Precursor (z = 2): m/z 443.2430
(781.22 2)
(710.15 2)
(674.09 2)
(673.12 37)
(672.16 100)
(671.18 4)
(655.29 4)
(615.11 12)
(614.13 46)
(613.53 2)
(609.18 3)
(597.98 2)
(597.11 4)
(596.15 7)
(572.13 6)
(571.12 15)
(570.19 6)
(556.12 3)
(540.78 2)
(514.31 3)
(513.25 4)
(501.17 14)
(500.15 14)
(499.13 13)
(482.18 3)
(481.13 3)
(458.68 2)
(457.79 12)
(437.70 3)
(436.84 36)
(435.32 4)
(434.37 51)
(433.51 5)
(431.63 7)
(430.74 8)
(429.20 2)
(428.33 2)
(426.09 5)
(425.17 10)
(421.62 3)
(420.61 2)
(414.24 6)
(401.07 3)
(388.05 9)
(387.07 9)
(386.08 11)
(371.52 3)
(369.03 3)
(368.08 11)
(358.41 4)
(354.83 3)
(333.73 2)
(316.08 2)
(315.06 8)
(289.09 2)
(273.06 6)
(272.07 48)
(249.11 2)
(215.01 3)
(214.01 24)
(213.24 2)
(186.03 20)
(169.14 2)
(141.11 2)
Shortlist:
1. NVTALDPR (confident, 99%)
Chemical formula: C37H64N12O13 | Calculated mass: 884.4716 Da | Error: -0.2 ppm | Backbone bonds with an ion: 5 of 7 | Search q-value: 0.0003 | Observed mass: 884.471 Da
Explained peaks:
y6: 672.16
parent-H2O++: 434.37
y2: 272.07
b6: 614.13
y6 iso1: 673.12
b2: 214.01
a2: 186.03
y5: 571.12
y4: 500.15
b5: 499.13
b6 iso1: 615.11
b4: 386.08
b4-H2O: 368.08
y3: 387.07
b3: 315.06
b6-H2O: 596.15
y5 iso1: 572.13
y6-NH3: 655.29
b5-H2O: 481.13

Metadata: Sample species: Ceratopteris richardii. Sample details: run type: fraction series; material: frond extract; extract: native extract, size exclusion chromatography. Digestion: trypsin. Mass spectrometer used: Orbitrap Fusion. Fragment tolerance: 0.5 m/z.